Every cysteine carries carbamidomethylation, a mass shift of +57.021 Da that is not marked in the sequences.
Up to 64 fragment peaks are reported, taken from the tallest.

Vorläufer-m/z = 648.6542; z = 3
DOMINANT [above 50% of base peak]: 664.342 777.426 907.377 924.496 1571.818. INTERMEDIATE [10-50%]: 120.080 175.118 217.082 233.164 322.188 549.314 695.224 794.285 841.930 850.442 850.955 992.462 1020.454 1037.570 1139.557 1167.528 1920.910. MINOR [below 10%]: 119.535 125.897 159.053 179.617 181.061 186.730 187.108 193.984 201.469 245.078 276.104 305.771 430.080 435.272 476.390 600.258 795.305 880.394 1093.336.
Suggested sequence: DEQGQDVLLFIDNIFR with a sodium ion in place of a proton (+21.982 Da) (unlocalised)
How sure: fairly confident, 90%
Protein: ATP synthase subunit beta (atpD, P63679); Taxon: Staphylococcus aureus; Measured neutral mass: 1942.941 Da
Matched peaks: immonium F (120.080); y1+ (175.118); a2+ (217.082); b2+ (245.078); y2+ (322.188); y3+ (435.272); y4+ (549.314); y5+ (664.342); b6+ (695.224); y6+ (777.426); b7+ (794.285); y14-NH3++ (841.930); y14++ (850.442); b8+ (907.377); y7+ (924.496); a9+ (992.462); b9+ (1020.454); y8+ (1037.570); b10+ (1167.528); y13+ (1571.818)

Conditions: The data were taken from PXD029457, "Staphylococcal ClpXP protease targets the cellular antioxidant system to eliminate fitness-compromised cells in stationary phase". The sample was obtained from Staphylococcus aureus. Proteins were subjected to digestion with trypsin. The experiment used Orbitrap Fusion Lumos as its mass spectrometer.